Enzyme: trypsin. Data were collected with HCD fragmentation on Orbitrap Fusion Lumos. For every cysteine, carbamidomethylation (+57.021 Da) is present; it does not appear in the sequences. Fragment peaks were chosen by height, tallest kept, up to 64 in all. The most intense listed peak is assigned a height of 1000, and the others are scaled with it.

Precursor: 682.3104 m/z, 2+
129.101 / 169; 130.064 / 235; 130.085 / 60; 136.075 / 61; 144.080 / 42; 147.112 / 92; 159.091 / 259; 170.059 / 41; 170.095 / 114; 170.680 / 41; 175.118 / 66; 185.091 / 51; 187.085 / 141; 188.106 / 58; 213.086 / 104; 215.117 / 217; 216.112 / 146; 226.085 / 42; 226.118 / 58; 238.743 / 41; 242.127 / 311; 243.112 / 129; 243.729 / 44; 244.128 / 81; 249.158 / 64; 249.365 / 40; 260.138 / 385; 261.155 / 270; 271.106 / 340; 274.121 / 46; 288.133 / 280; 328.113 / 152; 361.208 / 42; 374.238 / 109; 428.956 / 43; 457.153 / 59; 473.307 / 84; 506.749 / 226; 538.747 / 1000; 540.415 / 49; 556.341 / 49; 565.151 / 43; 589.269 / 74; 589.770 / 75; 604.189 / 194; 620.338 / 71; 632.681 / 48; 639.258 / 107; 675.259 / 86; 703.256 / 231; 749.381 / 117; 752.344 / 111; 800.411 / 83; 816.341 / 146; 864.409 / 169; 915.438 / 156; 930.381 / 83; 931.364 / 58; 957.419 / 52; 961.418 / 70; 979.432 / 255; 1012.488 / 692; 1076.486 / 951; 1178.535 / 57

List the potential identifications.
WTPDDEM[+15.9949]VLNK [99%]

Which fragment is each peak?
129.101 = y1-H2O, 130.085 = y1-NH3, 147.112 = y1, 159.091 = W immonium, 185.091 = internal PD-CO, 213.086 = internal PD, 244.128 = y2-NH3, 260.138 = a2, 261.155 = y2, 288.133 = b2, 328.113 = internal PDD, 374.238 = y3, 457.153 = internal PDDE, 473.307 = y4, 506.749 = y9-CH4SO²⁺, 538.747 = y9²⁺, 556.341 = y5-CH4SO, 589.269 = y10²⁺, 589.770 = y10²⁺ isotope, 604.189 = internal PDDEM[+15.9949], 620.338 = y5, 703.256 = internal PDDEM[+15.9949]V, 749.381 = y6, 800.411 = y7-CH4SO, 864.409 = y7, 915.438 = y8-CH4SO, 961.418 = y8-H2O, 979.432 = y8, 1012.488 = y9-CH4SO, 1076.486 = y9

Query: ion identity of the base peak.
The signal at m/z 538.747 is annotated y9²⁺: the last 9 residues (PDDEMVLNK), charge 2+.

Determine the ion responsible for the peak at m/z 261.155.
m/z 261.155 represents y2, namely the last 2 residues (NK), charge 1+.